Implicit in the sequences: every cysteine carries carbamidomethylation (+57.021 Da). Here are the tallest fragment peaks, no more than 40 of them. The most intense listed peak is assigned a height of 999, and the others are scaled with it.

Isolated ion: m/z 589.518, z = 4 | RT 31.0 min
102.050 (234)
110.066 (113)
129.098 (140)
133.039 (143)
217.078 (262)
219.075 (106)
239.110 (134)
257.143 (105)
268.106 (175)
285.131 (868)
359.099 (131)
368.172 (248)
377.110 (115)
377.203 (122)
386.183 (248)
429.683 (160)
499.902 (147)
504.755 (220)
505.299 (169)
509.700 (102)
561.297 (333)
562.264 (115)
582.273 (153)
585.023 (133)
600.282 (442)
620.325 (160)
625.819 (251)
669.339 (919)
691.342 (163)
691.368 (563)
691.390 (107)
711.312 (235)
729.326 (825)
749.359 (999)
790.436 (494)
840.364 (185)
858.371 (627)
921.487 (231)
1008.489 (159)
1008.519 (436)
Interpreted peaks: 377.203 y3; 505.299 y4; 620.325 y5; 691.368 y6; 790.436 y7; 921.487 y8; 1008.489 y9; 504.755 y9++; 561.297 y10++; 625.819 y11++; 669.339 y12++; 749.359 y13++; 499.902 y13+++; 285.131 b2; 386.183 b3; 600.282 b5; 729.326 b6; 858.371 b7; 429.683 b7++; 509.700 b8++; 368.172 b3-H2O; 582.273 b5-H2O; 711.312 b6-H2O; 840.364 b7-H2O; 257.143 a2; 585.023 precursor-H2O++++
Possible identities:
#1 FHTVDEECSELSMVADKTEK (99%)
Calculated monoisotopic mass: 2354.0406 Da
Share of listed intensity explained: 79%
Bond coverage: 15 of 19
Precursor neutral mass: 2354.043 Da
Stretches of unproven order: F1-H2, V4-D5, T18-K20

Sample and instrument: Sample from Mus musculus. The study identifies urinary proteins that rise when proximal tubular endocytic uptake via megalin is lost. Urine from conditional megalin knockout mice was compared with control mice, and urine from cilastatin-treated C57BL/6J mice with vehicle-treated mice, with four mice per group and two injections per sample. Conditions of this sample: material: urine. Proteolysis: trypsin. Instrument for these spectra: TripleTOF 5600.